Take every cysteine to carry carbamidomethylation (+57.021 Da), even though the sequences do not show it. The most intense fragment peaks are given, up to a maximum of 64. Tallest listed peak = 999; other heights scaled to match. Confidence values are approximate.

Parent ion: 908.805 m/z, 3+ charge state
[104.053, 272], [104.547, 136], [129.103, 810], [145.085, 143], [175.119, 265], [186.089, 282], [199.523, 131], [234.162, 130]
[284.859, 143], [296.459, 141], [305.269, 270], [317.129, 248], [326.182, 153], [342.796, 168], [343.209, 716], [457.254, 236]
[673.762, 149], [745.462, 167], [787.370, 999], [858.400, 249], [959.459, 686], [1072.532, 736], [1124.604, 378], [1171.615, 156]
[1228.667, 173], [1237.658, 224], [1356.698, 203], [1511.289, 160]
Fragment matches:
y1+ +R 175.119
y3+ +PA 343.209
y4+ +N 457.254
y8+ 787.370
y9+ +A 858.400
y10+ +T 959.459
y11+ +L 1072.532
y12+ +V 1171.615
y14+ +GQ 1356.698
b11+ 1124.604
b12+ +I 1237.658
y3-NH3+ 326.182
internal GQ 186.089
internal MGQ 317.129
M immonium 104.053
Best hit: AGVKPEQVSEVIMGQVLTAGSGQ[Deamidated]NPAR
Estimated confidence: moderate
Alternatives: AGVKPEQVSEVIMGQVLTAGSGQN[Deamidated]PAR, very low
Organism: Cupriavidus necator

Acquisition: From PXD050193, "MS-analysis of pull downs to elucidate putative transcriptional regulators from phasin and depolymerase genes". The analysed material came from Cupriavidus necator H16. Sample conditions: strain: Re2058/pCB113 (derived from H16); material: promoter pull-down eluate from crude protein extract; medium: mineral salts medium with canola oil and urea; treatment: promoter DNA pull-down. Protein cleavage by trypsin. Data acquired on Q Exactive HF. Peaks come from MaxQuant's processed lists, in which most multiply charged fragments are given as 1+.